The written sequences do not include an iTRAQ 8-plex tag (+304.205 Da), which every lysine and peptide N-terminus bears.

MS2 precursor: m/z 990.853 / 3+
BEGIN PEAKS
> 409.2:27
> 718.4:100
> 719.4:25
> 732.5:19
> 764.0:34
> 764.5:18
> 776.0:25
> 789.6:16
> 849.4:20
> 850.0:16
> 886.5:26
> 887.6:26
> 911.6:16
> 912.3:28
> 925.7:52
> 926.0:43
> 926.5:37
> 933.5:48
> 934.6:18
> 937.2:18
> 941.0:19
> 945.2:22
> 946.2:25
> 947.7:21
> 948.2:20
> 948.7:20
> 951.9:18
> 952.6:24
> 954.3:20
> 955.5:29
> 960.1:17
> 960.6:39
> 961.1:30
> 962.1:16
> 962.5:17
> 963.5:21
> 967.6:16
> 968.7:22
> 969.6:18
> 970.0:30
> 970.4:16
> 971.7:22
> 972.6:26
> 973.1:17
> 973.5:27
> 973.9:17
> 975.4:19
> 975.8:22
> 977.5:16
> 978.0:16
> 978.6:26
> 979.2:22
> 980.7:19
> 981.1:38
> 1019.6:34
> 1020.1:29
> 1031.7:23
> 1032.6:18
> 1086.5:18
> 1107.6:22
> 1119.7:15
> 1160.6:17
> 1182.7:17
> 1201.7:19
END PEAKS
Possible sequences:
- LSLM[Oxidation]DQVSGVEAFLQVSQPPDPHR, probability 75%
Neutral mass: 2969.537 Da
Assignments: 409.2 = y3; 718.4 = y6; 719.4 = y6 13C; 776.0 = b12²⁺; 933.5 = y8; 934.6 = y8 13C; 970.0 = b15²⁺; 1019.6 = b16²⁺; 1107.6 = b7; 1160.6 = y10

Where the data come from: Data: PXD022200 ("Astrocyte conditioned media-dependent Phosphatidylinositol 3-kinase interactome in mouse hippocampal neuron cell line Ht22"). The biological material was derived from Mus musculus. The digesting enzyme was trypsin. For these measurements the instrument was Orbitrap Fusion and fragmentation was done by CID. Fragment m/z values are accurate only to about 0.5.